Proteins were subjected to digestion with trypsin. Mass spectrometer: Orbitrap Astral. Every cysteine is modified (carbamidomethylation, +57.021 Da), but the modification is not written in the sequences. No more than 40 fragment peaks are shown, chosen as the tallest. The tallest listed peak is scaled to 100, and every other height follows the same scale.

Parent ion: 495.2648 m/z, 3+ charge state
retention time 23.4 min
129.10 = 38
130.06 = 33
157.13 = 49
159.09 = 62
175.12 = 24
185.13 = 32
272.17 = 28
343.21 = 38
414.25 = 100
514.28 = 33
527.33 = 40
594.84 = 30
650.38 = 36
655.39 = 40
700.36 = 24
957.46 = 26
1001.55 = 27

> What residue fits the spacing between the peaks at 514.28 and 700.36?
The spacing comes out at 186.08. That corresponds to tryptophan (W), residue mass 186.08.

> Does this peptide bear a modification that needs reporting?
No modifications to list.

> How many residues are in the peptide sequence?
Length: 13 residues.

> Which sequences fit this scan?
- RPPYWEGALAAPR	0.99

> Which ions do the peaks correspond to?
414.25 y4; 159.09 immonium W; 157.13 int(AL-28); 655.39 y7; 527.33 y5; 343.21 y3; 514.28 b4; 185.13 int(AL); 272.17 y2; 957.46 b8; 700.36 b5; 175.12 y1